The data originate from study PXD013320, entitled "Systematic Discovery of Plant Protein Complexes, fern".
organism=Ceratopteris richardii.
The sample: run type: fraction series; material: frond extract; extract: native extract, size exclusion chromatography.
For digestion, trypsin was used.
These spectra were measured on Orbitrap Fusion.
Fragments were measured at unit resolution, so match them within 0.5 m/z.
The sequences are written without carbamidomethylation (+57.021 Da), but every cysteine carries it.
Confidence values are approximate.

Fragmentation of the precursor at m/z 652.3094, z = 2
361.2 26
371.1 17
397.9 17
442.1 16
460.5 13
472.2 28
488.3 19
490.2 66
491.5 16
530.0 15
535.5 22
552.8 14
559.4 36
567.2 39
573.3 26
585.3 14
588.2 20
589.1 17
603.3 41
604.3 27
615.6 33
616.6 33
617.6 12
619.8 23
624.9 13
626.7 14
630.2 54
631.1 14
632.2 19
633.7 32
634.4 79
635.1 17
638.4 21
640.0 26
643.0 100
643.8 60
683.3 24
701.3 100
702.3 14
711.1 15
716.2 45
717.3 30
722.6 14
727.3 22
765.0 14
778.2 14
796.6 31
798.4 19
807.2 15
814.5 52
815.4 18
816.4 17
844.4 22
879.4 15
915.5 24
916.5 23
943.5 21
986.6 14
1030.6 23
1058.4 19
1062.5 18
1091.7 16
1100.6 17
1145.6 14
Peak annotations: 361.2 y3 +DAR | 490.2 y4 +E | 603.3 y5 +L | 716.2 y6 +L | 844.4 y7 +Q | 915.5 y8 +A | 1030.6 y9 +D | 1145.6 y10 +D | 573.3 y10++ | 588.2 b6 | 701.3 b7 +L | 943.5 b9 +LE | 1058.4 b10 +D | 472.2 y4-H2O | 371.1 b4-H2O | 442.1 b5-H2O | 683.3 b7-H2O | 643.0 prec-H2O++ | 702.3 b7 isotope
Plausible peptides:
  SADDAQLLEDAR (high, 99%)
Calculated monoisotopic mass: 1302.6052 Da
Precursor error: -0.7 ppm
Bonds covered: 9 of 11
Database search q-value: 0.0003
Protein's organism: Ceratopteris richardii
Stretches of unproven order: S1-A2, A11-R12